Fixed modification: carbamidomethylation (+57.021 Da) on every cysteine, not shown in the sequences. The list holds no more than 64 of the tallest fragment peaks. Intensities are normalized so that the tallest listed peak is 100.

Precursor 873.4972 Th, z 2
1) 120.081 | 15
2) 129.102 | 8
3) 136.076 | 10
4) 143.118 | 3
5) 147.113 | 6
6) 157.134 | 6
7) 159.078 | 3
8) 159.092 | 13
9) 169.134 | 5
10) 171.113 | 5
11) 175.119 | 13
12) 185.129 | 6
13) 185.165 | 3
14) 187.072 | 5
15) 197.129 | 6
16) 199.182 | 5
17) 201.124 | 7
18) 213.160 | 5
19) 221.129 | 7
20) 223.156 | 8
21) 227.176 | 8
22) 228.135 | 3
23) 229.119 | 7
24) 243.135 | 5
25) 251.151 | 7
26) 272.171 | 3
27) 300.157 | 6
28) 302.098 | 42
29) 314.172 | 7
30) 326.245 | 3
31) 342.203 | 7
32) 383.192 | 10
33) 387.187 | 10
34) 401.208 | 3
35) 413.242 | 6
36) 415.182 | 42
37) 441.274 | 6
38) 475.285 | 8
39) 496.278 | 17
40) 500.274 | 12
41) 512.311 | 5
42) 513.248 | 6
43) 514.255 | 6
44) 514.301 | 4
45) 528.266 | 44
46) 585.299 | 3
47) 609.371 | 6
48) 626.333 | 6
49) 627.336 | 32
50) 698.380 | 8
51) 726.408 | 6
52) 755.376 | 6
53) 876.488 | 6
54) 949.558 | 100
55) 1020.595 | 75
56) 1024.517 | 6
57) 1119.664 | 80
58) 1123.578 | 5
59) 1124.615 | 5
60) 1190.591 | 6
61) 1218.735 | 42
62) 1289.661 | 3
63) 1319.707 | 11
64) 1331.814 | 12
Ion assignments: 175.119 (y(1) +R), 949.558 (y(9)), 475.285 (y(9)(2+)), 1020.595 (y(10) +A), 1119.664 (y(11) +V), 1218.735 (y(12) +V), 1331.814 (y(13) +L), 187.072 (b(2) +DA), 302.098 (b(3) +D), 415.182 (b(4) +L), 528.266 (b(5) +L), 627.336 (b(6) +V), 726.408 (b(7) +V), 876.488 (b(9)-18), 159.078 (a(2)), 387.187 (a(4)), 500.274 (a(5)), 143.118 (internal VA-28), 157.134 (internal LA-28), 171.113 (internal VA), 185.129 (internal LA), 185.165 (internal LV-28), 199.182 (internal LL-28), 201.124 (internal DL-28), 213.160 (internal LV), 223.156 (internal HI-28), 227.176 (internal LL), 229.119 (internal DL), 251.151 (internal HI), 300.157 (internal ADL), 326.245 (internal LLV), 342.203 (internal DLL), 413.242 (internal ADLL), 441.274 (internal DLLV)
Proposed peptide: DADLLVVAPATAHILAR, 0.99
Formula: C78H132N22O23; Monoisotopic mass: 1744.9836 Da; Precursor error: -2.1 ppm; Share of listed intensity explained: 75%; Source protein: Coenzyme A biosynthesis bifunctional protein CoaBC (coaBC, A0A3G8M3H4); Position in protein: 88-104; Observed mass: 1744.980 Da; Residues the ladder does not order: D1-A2, P9-A16

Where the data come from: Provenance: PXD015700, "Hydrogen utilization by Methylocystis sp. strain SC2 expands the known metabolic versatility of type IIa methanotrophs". The sample analysed here came from Methylocystis hydrogenophila. Recorded for this sample: strain: SC2; material: cells. enzyme=trypsin. Instrument | Q Exactive.